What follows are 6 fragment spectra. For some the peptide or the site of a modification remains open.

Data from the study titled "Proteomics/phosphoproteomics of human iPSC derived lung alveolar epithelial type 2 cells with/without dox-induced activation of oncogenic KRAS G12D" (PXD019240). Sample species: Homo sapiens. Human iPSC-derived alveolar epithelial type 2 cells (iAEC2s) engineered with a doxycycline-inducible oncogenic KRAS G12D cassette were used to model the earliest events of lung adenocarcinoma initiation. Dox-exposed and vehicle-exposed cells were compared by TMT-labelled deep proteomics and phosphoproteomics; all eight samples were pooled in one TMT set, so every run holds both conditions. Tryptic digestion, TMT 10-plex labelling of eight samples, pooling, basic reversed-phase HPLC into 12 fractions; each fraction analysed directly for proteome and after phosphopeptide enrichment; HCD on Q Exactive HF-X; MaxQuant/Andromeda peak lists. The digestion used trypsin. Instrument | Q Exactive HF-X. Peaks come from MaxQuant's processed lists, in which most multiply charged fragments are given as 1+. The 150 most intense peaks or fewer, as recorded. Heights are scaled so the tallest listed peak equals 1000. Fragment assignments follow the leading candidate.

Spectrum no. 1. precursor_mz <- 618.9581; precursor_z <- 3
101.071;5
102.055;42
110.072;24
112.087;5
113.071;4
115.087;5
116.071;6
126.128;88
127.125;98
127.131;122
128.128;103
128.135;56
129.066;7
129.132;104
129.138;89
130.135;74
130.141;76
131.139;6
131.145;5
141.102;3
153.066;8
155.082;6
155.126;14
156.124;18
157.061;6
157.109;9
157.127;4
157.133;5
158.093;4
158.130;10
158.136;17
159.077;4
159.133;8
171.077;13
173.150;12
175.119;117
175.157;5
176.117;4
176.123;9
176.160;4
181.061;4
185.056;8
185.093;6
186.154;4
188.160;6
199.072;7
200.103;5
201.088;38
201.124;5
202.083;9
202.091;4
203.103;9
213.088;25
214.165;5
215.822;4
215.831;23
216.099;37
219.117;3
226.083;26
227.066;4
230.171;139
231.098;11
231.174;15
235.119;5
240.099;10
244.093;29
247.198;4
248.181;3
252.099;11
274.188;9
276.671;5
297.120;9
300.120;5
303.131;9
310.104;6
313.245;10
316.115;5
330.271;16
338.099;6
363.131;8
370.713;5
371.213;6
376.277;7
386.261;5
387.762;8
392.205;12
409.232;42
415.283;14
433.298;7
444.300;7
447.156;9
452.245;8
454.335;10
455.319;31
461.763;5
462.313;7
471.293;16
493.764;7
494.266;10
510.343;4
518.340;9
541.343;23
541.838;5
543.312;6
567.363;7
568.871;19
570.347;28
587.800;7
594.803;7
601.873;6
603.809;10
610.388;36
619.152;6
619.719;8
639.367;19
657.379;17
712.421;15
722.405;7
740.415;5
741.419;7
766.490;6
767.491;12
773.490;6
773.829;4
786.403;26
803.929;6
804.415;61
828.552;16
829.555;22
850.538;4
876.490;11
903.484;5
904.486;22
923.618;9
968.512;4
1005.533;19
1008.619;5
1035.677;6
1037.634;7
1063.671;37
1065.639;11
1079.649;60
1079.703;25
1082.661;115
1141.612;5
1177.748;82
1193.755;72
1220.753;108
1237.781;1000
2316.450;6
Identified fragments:
230.171 tag ion
127.131 tag reporter
129.132 tag reporter
128.128 tag reporter
127.125 tag reporter
129.138 tag reporter
126.128 tag reporter
130.141 tag reporter
130.135 tag reporter
804.415 b5
128.135 tag reporter
102.055 imm. E
201.088 y2-H2O
455.319 b2
570.347 b3
786.403 b5-H2O
639.367 b4-H2O
657.379 b4
330.271 a1
231.174 tag ion 13C
452.245 b6++
493.764 b7-H2O++
594.803 b9-NH3++
131.139 tag reporter
1141.612 b9-CH4SO
276.671 b3-H2O++
903.484 b6
740.415 b5-CH4SO
316.115 y3-NH3
131.145 tag reporter
202.091 y2-H2O 13C
Sequence: K(+229.16)PDSM(+15.99)VTNSSTENEA
Match probability: 0.45
Competing matches: (+229.16)-KPDSM(+15.99)VTNSSTENEA (0.25); something else (0.30)
Too few site-determining ions to place the modification firmly.
Measured neutral mass: 1853.852 Da

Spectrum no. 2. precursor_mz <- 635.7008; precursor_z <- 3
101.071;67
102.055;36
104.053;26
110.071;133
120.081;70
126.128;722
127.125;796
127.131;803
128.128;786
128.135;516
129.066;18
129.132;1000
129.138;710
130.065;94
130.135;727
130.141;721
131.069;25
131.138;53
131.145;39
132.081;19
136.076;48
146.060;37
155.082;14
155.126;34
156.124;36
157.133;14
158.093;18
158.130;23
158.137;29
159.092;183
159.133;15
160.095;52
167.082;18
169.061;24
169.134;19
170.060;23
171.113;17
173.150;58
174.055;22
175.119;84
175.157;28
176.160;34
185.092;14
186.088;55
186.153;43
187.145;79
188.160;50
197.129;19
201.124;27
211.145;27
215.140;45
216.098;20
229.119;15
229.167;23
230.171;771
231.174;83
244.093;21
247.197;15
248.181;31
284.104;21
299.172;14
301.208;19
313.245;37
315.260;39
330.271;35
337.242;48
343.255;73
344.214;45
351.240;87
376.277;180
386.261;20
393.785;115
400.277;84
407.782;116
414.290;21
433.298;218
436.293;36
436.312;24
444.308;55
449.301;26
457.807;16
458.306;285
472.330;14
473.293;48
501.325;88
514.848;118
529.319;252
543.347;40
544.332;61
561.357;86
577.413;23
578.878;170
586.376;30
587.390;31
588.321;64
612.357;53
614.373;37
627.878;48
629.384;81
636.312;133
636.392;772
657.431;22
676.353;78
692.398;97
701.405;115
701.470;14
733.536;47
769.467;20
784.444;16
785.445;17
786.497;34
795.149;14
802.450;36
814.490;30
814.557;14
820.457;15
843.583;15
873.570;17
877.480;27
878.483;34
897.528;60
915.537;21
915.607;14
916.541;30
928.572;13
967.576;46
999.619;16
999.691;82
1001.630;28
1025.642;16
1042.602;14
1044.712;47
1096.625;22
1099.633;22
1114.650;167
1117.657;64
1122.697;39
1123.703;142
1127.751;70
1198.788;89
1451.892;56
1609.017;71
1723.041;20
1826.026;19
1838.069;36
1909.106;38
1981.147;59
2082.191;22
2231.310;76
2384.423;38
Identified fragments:
129.132 tag reporter
127.131 tag reporter
127.125 tag reporter
128.128 tag reporter
230.171 tag ion
130.135 tag reporter
126.128 tag reporter
130.141 tag reporter
129.138 tag reporter
128.135 tag reporter
433.298 y2
376.277 y1
701.405 b4
692.398 y4
561.357 y3
231.174 tag ion 13C
101.071 imm. Q
544.332 y3-NH3
897.528 b6-H2O
131.138 tag reporter
543.347 y3-H2O
131.145 tag reporter
786.497 a5
586.376 b3
814.490 b5
201.124 a2
877.480 y6
104.053 imm. M
915.537 b6
820.457 y5
229.119 b2
Sequence: LDK(+229.16)DLTIGQMQGK(+229.16)
Match probability: 0.90
Modifications: a TMT 6/10/11-plex tag on K3 and a TMT 6/10/11-plex tag on K13; Error: -0.1 ppm; Measured neutral mass: 1904.081 Da

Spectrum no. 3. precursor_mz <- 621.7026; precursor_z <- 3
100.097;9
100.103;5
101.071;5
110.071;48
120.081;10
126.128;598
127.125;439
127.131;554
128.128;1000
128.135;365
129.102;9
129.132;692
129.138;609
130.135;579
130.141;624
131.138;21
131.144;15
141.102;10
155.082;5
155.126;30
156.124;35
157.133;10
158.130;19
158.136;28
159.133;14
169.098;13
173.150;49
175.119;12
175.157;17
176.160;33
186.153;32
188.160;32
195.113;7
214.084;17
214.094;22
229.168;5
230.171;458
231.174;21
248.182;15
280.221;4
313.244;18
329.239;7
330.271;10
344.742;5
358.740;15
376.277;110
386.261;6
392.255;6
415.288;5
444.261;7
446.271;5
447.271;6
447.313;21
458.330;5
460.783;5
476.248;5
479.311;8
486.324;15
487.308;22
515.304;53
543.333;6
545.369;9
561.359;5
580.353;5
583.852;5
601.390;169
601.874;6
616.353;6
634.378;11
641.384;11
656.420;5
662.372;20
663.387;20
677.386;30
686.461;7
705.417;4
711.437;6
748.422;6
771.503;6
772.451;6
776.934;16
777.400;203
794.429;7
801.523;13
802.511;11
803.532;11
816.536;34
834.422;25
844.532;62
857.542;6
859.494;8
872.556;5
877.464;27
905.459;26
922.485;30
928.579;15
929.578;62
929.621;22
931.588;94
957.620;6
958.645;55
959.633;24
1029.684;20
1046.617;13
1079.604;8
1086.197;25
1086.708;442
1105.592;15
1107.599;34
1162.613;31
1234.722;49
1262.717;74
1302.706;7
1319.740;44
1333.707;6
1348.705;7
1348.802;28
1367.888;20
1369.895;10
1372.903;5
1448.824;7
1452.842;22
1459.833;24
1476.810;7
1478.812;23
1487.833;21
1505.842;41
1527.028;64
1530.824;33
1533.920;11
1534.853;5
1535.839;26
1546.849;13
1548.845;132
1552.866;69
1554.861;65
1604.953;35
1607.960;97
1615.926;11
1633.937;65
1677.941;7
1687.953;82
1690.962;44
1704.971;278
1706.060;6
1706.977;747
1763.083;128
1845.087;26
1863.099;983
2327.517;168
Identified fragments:
128.128 tag reporter
1863.099 prec
129.132 tag reporter
130.141 tag reporter
129.138 tag reporter
126.128 tag reporter
130.135 tag reporter
127.131 tag reporter
230.171 tag ion
1086.708 y7
127.125 tag reporter
128.135 tag reporter
777.400 b4
601.390 y4
376.277 y1
1262.717 b7
958.645 y5
515.304 b2
1234.722 a7
1319.740 b8
1348.802 y9
877.464 a6
905.459 b6
834.422 b5
1459.833 a10
487.308 a2
231.174 tag ion 13C
447.313 y2
131.138 tag reporter
1487.833 b10
1029.684 y6
662.372 b3
486.324 int. GAK(+229.16)
131.144 tag reporter
634.378 a3
120.081 imm. F
1302.706 b8-NH3
Sequence: (+229.16)-GK(+100.02)FDGAK(+229.16)GPAK(+229.16)
Match probability: 0.90
Modifications: a TMT 6/10/11-plex tag on the N-terminus, succinylation on K2, a TMT 6/10/11-plex tag on K7 and a TMT 6/10/11-plex tag on K11; Error: -0.6 ppm; Measured neutral mass: 1862.086 Da

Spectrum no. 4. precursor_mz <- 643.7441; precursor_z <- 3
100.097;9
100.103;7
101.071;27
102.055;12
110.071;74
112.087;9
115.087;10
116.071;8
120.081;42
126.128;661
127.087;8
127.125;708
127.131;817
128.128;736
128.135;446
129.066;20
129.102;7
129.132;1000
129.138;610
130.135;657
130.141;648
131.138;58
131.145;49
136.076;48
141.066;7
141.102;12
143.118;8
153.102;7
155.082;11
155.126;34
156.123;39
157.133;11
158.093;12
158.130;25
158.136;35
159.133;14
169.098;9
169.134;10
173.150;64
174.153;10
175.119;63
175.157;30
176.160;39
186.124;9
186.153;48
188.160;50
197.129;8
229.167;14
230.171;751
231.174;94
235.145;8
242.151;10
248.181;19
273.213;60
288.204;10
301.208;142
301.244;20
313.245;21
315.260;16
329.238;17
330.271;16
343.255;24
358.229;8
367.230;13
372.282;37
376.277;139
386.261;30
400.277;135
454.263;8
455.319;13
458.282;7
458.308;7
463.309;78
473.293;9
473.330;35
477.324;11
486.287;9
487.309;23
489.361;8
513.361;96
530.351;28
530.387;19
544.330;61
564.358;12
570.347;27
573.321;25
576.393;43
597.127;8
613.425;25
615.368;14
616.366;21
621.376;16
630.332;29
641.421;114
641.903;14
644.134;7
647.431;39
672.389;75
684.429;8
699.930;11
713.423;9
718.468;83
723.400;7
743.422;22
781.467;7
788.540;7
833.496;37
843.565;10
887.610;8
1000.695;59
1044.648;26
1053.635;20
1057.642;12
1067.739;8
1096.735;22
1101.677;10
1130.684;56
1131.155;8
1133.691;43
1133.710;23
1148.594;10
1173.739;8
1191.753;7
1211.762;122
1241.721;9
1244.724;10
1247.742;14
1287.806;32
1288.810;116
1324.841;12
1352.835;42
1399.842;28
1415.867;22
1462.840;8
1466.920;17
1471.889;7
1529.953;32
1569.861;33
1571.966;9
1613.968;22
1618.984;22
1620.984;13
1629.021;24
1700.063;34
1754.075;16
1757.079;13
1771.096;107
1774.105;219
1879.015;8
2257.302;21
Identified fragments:
129.132 tag reporter
127.131 tag reporter
230.171 tag ion
128.128 tag reporter
127.125 tag reporter
126.128 tag reporter
130.135 tag reporter
130.141 tag reporter
129.138 tag reporter
128.135 tag reporter
301.208 b1
376.277 y1
400.277 b2
1288.810 y8 13C
641.421 b4
513.361 b3
231.174 tag ion 13C
718.468 y5
463.309 y2
544.330 int. K(+229.16)DA
273.213 a1
131.138 tag reporter
131.145 tag reporter
576.393 y3
1352.835 b9
647.431 y4
833.496 y6
372.282 a2
1287.806 y8
570.347 int. PK(+229.16)D
101.071 imm. Q
613.425 a4
1415.867 y9
616.366 int. K(+229.16)DAA 13C
615.368 int. K(+229.16)DAA
1324.841 a9
699.930 y9-NH3++
Sequence: (+229.16)-AVLQPK(+229.16)DAALSK(+229.16) selected as M+1
Match probability: 0.99
Modifications: a TMT 6/10/11-plex tag on the N-terminus, a TMT 6/10/11-plex tag on K6 and a TMT 6/10/11-plex tag on K12; Measured neutral mass: 1928.210 Da (M+1 peak)

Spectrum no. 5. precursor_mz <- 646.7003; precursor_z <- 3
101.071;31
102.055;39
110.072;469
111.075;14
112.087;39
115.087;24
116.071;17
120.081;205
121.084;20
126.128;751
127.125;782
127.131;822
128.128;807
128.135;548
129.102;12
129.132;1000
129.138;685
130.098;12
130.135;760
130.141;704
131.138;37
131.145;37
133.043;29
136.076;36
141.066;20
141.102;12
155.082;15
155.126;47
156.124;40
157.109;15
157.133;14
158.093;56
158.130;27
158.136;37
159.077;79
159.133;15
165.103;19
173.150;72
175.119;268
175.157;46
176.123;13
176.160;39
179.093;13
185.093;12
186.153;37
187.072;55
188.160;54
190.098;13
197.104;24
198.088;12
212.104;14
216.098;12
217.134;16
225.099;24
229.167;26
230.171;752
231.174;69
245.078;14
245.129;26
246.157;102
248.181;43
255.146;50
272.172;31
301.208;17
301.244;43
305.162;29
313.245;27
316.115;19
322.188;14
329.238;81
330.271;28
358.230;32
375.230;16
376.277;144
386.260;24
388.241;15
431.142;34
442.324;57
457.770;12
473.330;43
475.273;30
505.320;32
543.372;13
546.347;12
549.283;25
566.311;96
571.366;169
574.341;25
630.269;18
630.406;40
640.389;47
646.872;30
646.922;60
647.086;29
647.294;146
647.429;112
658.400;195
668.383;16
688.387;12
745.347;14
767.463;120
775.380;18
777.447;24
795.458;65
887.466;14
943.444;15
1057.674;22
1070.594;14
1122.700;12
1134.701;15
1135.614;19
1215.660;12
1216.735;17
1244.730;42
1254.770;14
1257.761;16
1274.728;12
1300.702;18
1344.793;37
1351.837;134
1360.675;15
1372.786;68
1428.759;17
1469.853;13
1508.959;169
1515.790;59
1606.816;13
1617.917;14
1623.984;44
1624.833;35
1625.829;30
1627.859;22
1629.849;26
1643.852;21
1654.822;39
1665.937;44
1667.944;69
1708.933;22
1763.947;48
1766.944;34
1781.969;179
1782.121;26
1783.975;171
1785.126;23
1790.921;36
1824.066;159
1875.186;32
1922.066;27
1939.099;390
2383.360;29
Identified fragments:
129.132 tag reporter
127.131 tag reporter
128.128 tag reporter
127.125 tag reporter
130.135 tag reporter
230.171 tag ion
126.128 tag reporter
130.141 tag reporter
129.138 tag reporter
128.135 tag reporter
175.119 y1
120.081 imm. F
566.311 y4
159.077 a2
231.174 tag ion 13C
1372.786 b8
158.093 y1-NH3
187.072 b2
1244.730 b7
102.055 imm. E
112.087 imm. R-NH3
131.138 tag reporter
1344.793 a8
131.145 tag reporter
431.142 b4
101.071 imm. Q
305.162 y2-NH3
549.283 y4-NH3
121.084 imm. F 13C
316.115 b3
1216.735 a7
157.109 y1-H2O
322.188 y2
887.466 b6
176.123 y1 13C
Sequence: DAEDVK(+229.16)K(+229.16)QPFFR
Match probability: 0.75
Competing matches: something else (0.25)
Measured neutral mass: 1937.079 Da

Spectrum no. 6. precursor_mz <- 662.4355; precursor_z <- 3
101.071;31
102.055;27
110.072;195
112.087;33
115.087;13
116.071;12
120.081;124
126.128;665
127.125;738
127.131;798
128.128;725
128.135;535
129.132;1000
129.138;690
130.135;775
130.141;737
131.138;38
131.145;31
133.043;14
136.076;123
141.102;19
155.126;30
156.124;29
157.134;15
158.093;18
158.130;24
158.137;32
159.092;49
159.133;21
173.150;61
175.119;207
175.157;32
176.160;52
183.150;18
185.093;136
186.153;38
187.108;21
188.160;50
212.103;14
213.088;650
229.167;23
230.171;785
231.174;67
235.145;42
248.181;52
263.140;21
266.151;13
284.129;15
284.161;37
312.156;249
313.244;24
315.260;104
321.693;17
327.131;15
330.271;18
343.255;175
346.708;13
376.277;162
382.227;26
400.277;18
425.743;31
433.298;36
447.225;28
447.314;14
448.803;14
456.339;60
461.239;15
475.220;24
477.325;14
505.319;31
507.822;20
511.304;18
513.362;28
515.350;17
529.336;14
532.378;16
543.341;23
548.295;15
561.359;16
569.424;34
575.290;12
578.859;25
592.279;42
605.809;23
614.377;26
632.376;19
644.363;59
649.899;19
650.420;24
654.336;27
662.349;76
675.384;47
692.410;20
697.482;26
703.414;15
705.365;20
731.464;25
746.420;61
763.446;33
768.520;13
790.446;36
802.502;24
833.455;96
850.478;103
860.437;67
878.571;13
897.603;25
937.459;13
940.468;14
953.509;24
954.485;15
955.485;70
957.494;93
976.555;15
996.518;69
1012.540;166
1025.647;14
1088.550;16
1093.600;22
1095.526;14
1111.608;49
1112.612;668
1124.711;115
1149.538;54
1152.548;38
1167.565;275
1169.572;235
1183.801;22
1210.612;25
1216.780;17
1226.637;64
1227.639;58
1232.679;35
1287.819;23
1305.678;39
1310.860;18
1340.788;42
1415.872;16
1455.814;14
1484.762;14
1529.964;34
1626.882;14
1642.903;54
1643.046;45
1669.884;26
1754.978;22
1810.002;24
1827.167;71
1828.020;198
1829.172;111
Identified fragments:
129.132 tag reporter
127.131 tag reporter
230.171 tag ion
130.135 tag reporter
127.125 tag reporter
130.141 tag reporter
128.128 tag reporter
129.138 tag reporter
126.128 tag reporter
128.135 tag reporter
343.255 b1
376.277 y1
315.260 a1
231.174 tag ion 13C
456.339 b2
131.138 tag reporter
433.298 y2
569.424 b3
131.145 tag reporter
101.071 imm. Q
697.482 b4
731.464 y5
802.502 y6
1287.819 y9
1310.860 b9
1216.780 y8
1415.872 y10
561.359 y3
768.520 b5
Sequence: (+229.16)-LLLQAGK(+229.16)AGLQGK(+229.16) selected as M+1
Match probability: 0.90
Modifications: a TMT 6/10/11-plex tag on the N-terminus, a TMT 6/10/11-plex tag on K7 and a TMT 6/10/11-plex tag on K13; Measured neutral mass: 1984.285 Da (M+1 peak)